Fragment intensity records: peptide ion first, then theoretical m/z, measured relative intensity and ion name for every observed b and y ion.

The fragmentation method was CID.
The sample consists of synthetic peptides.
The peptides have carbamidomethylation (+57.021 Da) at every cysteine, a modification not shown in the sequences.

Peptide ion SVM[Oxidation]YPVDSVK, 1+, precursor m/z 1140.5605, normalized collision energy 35
333.213 (27) "y3"
334.143 (28) "b3"
448.240 (142) "y4"
497.206 (79) "b4"
547.309 (6) "y5"
594.259 (36) "b5"
644.361 (999) "y6"
693.328 (35) "b6"
807.425 (387) "y7"
808.355 (136) "b7"
895.387 (63) "b8"
954.460 (196) "y8"
994.455 (105) "b9"
1053.529 (14) "y9"

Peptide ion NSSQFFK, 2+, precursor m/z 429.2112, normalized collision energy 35
147.113 (83) "y1"
202.082 (345) "b2"
285.158 (75) "y4^2"
289.114 (34) "b3"
294.181 (113) "y2"
372.190 (67) "y6^2"
417.173 (40) "b4"
441.250 (123) "y3"
564.241 (46) "b5"
569.308 (196) "y4"
656.340 (999) "y5"
711.310 (75) "b6"
743.372 (123) "y6"

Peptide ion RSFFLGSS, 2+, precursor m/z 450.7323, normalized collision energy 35
193.082 (108) "y2"
244.140 (21) "b2"
250.103 (175) "y3"
269.642 (1) "b4^2"
326.184 (9) "b5^2"
354.695 (44) "b6^2"
363.187 (162) "y4"
391.209 (50) "b3"
398.211 (999) "b7^2"
510.256 (44) "y5"
538.277 (235) "b4"
651.361 (686) "b5"
657.324 (13) "y6"
708.383 (357) "b6"
795.415 (631) "b7"

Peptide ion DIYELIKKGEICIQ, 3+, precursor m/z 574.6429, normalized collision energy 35
229.118 (53) "b2"
260.160 (63) "y2"
392.182 (70) "b3"
420.191 (18) "y3"
424.221 (2) "y7^2"
488.268 (47) "y8^2"
502.295 (7) "b8^2"
521.224 (36) "b4"
530.805 (19) "b9^2"
533.275 (10) "y4"
544.810 (15) "y9^2"
601.352 (8) "y10^2"
634.308 (42) "b5"
651.869 (48) "b11^2"
662.318 (3) "y5"
665.874 (49) "y11^2"
719.339 (7) "y6"
731.884 (253) "b12^2"
747.392 (768) "b6"
747.405 (768) "y12^2"
788.426 (999) "b13^2"
847.434 (3) "y7"
875.487 (3) "b7"
975.529 (1) "y8"
1003.582 (10) "b8"
1060.604 (1) "b9"
1189.646 (2) "b10"
1302.730 (2) "b11"

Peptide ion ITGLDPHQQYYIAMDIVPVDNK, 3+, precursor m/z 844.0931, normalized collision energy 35
261.156 (20) "y2"
272.160 (8) "b3"
336.190 (2) "y6^2"
376.183 (43) "y3"
385.245 (13) "b4"
450.245 (9) "y8^2"
475.251 (4) "y4"
500.271 (53) "b5"
515.766 (11) "y9^2"
551.284 (12) "y10^2"
572.304 (762) "y5"
577.285 (14) "b10^2"
597.324 (10) "b6"
658.817 (152) "b11^2"
671.372 (374) "y6"
689.358 (14) "y12^2"
715.359 (137) "b12^2"
734.383 (24) "b7"
750.878 (266) "b13^2"
770.889 (39) "y13^2"
784.456 (156) "y7"
816.398 (228) "b14^2"
834.919 (136) "y14^2"
862.442 (16) "b8"
873.911 (386) "b15^2"
899.483 (199) "y8"
930.453 (563) "b16^2"
967.477 (17) "y16^2"
979.988 (999) "b17^2"
990.500 (8) "b9"
1016.004 (136) "y17^2"
1028.514 (12) "b18^2"
1030.524 (221) "y9"
1073.517 (37) "y18^2"
1078.048 (90) "b19^2"
1101.561 (139) "y10"
1130.059 (9) "y19^2"
1135.562 (60) "b20^2"
1153.564 (18) "b10"
1158.570 (81) "y20^2"
1192.583 (34) "b21^2"
1209.094 (27) "y21^2"
1214.645 (28) "y11"
1316.627 (38) "b11"
1377.708 (13) "y12"
1429.711 (23) "b12"
1500.748 (11) "b13"
1540.772 (9) "y13"
1631.789 (1) "b14"
1746.816 (1) "b15"
1859.900 (2) "b16"
1933.948 (1) "y16"
1958.968 (2) "b17"

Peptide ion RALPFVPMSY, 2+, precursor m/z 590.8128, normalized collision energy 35
182.081 (15) "y1"
228.146 (2) "b2"
269.113 (47) "y2"
341.230 (56) "b3"
391.240 (22) "b7^2"
400.154 (4) "y3"
438.282 (1) "b4"
456.760 (16) "b8^2"
497.206 (919) "y4"
500.276 (125) "b9^2"
585.351 (14) "b5"
596.275 (6) "y5"
684.419 (999) "b6"
743.343 (1) "y6"
781.472 (3) "b7"
840.396 (58) "y7"
912.512 (74) "b8"
953.480 (2) "y8"
999.544 (47) "b9"